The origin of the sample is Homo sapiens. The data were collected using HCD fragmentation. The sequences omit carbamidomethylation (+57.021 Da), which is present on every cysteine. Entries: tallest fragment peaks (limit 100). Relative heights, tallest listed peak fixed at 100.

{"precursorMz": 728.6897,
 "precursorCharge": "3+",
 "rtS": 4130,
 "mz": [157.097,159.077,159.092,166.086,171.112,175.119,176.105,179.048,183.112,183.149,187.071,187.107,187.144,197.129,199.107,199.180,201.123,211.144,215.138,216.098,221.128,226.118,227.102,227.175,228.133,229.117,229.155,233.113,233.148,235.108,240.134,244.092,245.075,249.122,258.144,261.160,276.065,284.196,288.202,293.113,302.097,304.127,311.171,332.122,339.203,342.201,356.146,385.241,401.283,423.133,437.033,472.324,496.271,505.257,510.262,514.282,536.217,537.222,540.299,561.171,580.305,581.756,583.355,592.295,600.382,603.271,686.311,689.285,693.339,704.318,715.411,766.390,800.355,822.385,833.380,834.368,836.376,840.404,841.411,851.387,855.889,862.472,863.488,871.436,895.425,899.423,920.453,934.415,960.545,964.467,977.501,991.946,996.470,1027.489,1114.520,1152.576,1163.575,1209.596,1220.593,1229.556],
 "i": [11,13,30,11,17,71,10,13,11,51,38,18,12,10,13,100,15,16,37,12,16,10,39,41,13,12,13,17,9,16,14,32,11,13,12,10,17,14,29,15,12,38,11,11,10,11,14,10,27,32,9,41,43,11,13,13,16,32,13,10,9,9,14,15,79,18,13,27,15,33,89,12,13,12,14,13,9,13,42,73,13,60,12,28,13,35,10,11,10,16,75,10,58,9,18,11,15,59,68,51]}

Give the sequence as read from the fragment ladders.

At charge 3+, a precursor m/z of 728.6897 gives a neutral mass of 2183.047 Da.

The y ions, taken from the C-terminus, build up from water plus a proton (19.018):
y1 175.119: +156.101 = R
y2 288.202: +113.083 = L/I
y3 401.283: +113.081 = L/I
y4 472.324: +71.041 = A
y5 600.382: +128.058 = Q
y6 715.411: +115.029 = D
y7 862.472: +147.061 = F
y8 977.501: +115.029 = D
y ion 1163.575: +186.074 = a mass that would fit W, or A + D, or E + G
y ion 1220.593: +57.018 = G
Intact peptide (MH+) less the final y ion: 963.46 = a stretch of undetermined residues

We read the b series from the N-terminus, starting from a proton (1.007):
b ion 603.271: +602.264 = a stretch of undetermined residues
b ion 704.318: +101.047 = T
b ion 851.387: +147.069 = F
b ion 964.467: +113.080 = L/I

From these steps alone: [gap 602.264]TFLG[gap 186.074]DFDQALLR. Leu and Ile weigh the same, so both are written L.

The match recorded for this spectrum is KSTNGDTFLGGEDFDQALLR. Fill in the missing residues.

602.264 Da is KSTNGD, whose residues add up to 602.266.
186.074 Da is GE, whose residues add up to 186.064.
The peptide's calculated mass is 2183.049 Da.

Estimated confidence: high, 99%
Ion assignments: 175.12 (y1), 288.20 (y2), 401.28 (y3), 472.32 (y4), 600.38 (y5), 715.41 (y6), 862.47 (y7), 977.50 (y8), 1163.58 (y10), 1220.59 (y11), 159.09 (b3^2), 603.27 (b6), 704.32 (b7), 851.39 (b8), 964.47 (b9), 583.36 (y5-NH3), 840.40 (y15-NH3^2), 199.11 (b2-NH3), 686.31 (b7-H2O), 833.38 (b8-H2O), 834.37 (b8-NH3), 996.47 (b19-H2O^2), 228.13 (internal LGG), 244.09 (internal GGE), 302.10 (internal GED)